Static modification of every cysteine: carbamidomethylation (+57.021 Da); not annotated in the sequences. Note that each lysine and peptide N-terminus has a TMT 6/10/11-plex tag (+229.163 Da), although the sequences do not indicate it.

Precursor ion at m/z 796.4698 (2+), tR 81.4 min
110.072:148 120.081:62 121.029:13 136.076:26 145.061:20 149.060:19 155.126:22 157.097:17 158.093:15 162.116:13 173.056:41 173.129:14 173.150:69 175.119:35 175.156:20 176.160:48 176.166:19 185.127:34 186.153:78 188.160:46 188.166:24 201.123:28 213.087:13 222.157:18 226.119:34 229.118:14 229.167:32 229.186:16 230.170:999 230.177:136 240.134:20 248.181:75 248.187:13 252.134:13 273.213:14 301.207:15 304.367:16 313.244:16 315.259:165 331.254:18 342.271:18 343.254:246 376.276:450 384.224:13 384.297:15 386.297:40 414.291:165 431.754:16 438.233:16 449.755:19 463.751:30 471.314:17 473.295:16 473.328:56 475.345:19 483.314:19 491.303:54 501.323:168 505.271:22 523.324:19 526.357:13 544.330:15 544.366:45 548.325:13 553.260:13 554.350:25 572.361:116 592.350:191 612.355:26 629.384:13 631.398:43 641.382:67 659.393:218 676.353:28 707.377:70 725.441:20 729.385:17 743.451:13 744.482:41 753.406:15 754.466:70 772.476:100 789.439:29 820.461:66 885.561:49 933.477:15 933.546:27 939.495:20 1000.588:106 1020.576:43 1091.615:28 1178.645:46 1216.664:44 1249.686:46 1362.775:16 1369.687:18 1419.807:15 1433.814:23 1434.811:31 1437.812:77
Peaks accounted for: y1 +K (376.276), y2 +D (491.303), y3 +T (592.350), y4 +D (707.377), y5 +L (820.461), y6 +L (933.546), y7 +S (1020.576), y8 +A (1091.615), y9 +S (1178.645), y10 +A (1249.686), b1 +L (343.254), b2 +A (414.291), b3 +S (501.323), b4 +A (572.361), b5 +S (659.393), b6 +L (772.476), b7 +L (885.561), b8 +D (1000.588), b10 +TD (1216.664), y2-H2O (473.295), b3-H2O (483.314), b4-H2O (554.350), b5-H2O (641.382), b6-H2O (754.466), a1 (315.259), a2 (386.297), a3 (473.328), a4 (544.366), a5 (631.398), a6 (744.482), int(SL-CO) (173.129), int(SL) (201.123), int(LD) (229.118), whole tag (230.170)
Hits:
  LASASLLDTDK - 99%
PTMs: only the fixed ones | Elemental formula: C64[13C]8H124N14[15N]2O23 | Calculated mass: 1590.9234 Da | Mass error: +1.0 ppm | Explained intensity: 68% | Bonds covered: 10 of 10 | Protein match: Protein AATF (AATF, Q9NY61) | Protein positions: 59-69 | Precursor neutral mass: 1590.925 Da | Stretches of unproven order: none

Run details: Origin (species): Homo sapiens. Conditions of this sample: run type: fraction series; material: cells; fraction: 5. Protease used: trypsin. Note that the data were acquired on Q Exactive HF with HCD fragmentation.